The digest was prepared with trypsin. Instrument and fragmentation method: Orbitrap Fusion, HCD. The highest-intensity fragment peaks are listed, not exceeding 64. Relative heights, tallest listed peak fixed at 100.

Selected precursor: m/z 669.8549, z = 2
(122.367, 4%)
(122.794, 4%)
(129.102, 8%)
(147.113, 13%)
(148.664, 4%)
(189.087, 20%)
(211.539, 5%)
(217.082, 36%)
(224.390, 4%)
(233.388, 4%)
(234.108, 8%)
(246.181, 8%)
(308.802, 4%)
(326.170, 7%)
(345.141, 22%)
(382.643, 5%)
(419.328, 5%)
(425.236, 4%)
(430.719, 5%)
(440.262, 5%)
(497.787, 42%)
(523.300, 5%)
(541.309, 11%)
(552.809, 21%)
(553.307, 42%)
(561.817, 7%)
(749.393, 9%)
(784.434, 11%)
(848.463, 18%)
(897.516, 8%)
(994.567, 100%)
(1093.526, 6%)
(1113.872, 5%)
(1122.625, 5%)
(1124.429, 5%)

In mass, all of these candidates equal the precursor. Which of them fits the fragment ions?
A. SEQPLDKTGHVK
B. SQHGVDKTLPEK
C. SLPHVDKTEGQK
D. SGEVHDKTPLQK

Best fit: A

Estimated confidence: firm
What each peak is: 147.113: y(1), 246.181: y(2), 440.262: y(4), 541.309: y(5), 784.434: y(7), 897.516: y(8), 994.567: y(9), 497.787: y(9)^2, 1122.625: y(10), 561.817: y(10)^2, 217.082: b(2), 345.141: b(3), 1093.526: b(10), 129.102: y(1)-H2O, 523.300: y(5)-H2O, 552.809: y(10)-H2O^2, 553.307: y(10)-NH3^2, 189.087: a(2), 326.170: int. PLD